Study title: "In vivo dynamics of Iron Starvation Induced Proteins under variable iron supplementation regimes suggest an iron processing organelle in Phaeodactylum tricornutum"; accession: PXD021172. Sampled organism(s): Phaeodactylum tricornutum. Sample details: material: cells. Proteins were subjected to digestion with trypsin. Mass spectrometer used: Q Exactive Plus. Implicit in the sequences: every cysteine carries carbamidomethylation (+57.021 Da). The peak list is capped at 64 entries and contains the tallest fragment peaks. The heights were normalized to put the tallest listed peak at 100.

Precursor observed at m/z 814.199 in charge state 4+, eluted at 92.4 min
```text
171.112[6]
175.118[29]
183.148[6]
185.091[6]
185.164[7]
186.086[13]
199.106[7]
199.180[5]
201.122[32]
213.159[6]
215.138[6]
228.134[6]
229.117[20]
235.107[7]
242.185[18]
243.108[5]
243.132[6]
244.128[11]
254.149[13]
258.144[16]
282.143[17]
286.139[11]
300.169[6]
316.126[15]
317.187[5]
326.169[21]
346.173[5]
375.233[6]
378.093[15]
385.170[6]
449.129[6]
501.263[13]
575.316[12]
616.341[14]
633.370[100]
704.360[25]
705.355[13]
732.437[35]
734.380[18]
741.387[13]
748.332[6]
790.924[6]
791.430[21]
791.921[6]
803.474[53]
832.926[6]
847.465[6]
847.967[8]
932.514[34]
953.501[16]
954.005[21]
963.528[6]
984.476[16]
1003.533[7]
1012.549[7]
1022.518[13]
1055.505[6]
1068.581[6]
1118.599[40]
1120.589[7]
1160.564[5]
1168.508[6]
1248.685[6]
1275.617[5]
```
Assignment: IKPSPETEAEKGTLVLETVLWEAVPTFLR
Reliability: 90%
Close rivals: n/a
Mods: none
Molecular formula: C150H241N35O45
Monoisotopic mass: 3252.7646 Da
Bonds covered: 13 of 28
Source protein: phosphoenolpyruvate carboxylase (ptpepc2, F1SXA2)
Position in protein: 300-328
Organism: Phaeodactylum tricornutum
Measured neutral mass: 3252.767 Da
Peak assignments:
  633.370 y5
  803.474 y7
  1118.599 y9
  732.437 y6
  932.514 y8
  201.122 internal TV
  175.118 y1
  954.005 b18-17^2+
  791.430 y21^3+
  242.185 b2
  282.143 internal PSP
  258.144 internal EK
  953.501 b9
  316.126 internal WE
  616.341 y10^2+
  741.387 b14^2+
  847.967 b16^2+ 13C
  199.106 internal PT
  1003.533 b19-17^2+
  185.164 internal LV-28
  300.169 internal LW
  185.091 internal PS
  171.112 internal AV
  847.465 b16^2+
  243.132 internal LE
  215.138 internal TL
  790.924 b15^2+
  1068.581 b20^2+
  213.159 internal LV
  317.187 y5^2+
  346.173 internal PTF